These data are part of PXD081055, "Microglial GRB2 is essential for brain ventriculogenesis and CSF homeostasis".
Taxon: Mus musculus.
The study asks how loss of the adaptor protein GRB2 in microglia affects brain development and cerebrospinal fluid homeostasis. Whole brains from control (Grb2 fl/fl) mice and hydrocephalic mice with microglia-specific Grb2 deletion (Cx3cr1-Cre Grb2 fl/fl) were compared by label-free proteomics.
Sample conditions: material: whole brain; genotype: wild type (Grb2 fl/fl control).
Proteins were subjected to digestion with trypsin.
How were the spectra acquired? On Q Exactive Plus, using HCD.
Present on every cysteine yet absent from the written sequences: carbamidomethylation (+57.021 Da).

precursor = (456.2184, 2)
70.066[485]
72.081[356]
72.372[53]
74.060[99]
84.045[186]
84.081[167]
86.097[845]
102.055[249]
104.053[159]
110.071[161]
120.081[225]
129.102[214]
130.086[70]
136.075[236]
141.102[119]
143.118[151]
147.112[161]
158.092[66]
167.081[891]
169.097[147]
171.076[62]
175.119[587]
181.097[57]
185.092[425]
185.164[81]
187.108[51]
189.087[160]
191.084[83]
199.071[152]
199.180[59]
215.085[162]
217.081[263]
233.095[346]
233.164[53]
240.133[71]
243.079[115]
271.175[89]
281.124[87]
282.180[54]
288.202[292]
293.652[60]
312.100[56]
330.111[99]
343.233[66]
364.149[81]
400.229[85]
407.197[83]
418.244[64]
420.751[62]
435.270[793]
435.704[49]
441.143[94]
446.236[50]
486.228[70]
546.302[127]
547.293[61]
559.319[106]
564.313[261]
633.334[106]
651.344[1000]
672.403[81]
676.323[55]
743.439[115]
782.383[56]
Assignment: EMSEFIR 0.99
Calculated monoisotopic mass: 910.4219 Da
Mass error: +0.4 ppm
Precursor neutral mass: 910.422 Da
Explained peaks:
84.05	imm E-18
86.10	imm L/I
102.06	a(1)
104.05	imm M
120.08	imm F
158.09	y(1)-17
175.12	y(1)
189.09	SE-28 internal
199.07	SE-18 internal
217.08	SE internal
233.10	a(2)
243.08	b(2)-18
271.18	y(2)-17
288.20	y(2)
330.11	b(3)-18
364.15	SEF internal
418.24	y(3)-17
435.27	y(3)
546.30	y(4)-18
564.31	y(4)
633.33	y(5)-18
651.34	y(5)
782.38	y(6)
Probably mixed in: APALLEAAR (2+), giving b(2) 169.10, b(3) 240.13, y(4) 446.24, y(5) 559.32, y(6) 672.40, y(7) 743.44